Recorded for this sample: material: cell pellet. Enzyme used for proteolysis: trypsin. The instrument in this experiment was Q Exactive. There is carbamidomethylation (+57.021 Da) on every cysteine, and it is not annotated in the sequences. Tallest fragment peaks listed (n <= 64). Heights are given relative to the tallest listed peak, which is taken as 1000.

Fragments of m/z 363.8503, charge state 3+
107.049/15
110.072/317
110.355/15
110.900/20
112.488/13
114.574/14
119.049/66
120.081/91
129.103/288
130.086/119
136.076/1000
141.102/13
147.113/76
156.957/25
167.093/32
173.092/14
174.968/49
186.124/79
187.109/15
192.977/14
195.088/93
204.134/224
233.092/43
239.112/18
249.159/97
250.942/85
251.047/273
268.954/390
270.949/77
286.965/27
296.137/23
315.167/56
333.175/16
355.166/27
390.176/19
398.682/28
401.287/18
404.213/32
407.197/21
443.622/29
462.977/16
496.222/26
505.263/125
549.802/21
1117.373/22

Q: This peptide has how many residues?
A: 10 residues long.

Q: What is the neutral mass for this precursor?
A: M = (m/z − 1.00728) × 3 = 1088.529 Da.

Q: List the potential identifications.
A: LYNGHTAEGK [0.99]

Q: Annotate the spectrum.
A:
147.113,y1 +K
204.134,y2 +G
333.175,y3 +E
167.093,y3^2
404.213,y4 +A
505.263,y5 +T
407.197,y8^2 +NGH
129.103,y1-H2O
130.086,y1-NH3
186.124,y2-H2O
187.109,y2-NH3
315.167,y3-H2O
398.682,y8-NH3^2
249.159,a2
173.092,int. TA
195.088,int. GH
239.112,int. HT
296.137,int. GHT
110.072,Imm-H
136.076,Imm-Y

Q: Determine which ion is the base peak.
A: What appears at m/z 136.076 is Imm-Y, namely the immonium ion of tyrosine.

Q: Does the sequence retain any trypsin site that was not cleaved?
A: Missed sites: 0.

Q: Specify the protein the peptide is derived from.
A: Peptidase Do (HMPREF9195_00535, A0AA87NSB3, Treponema medium), residues 157 to 166.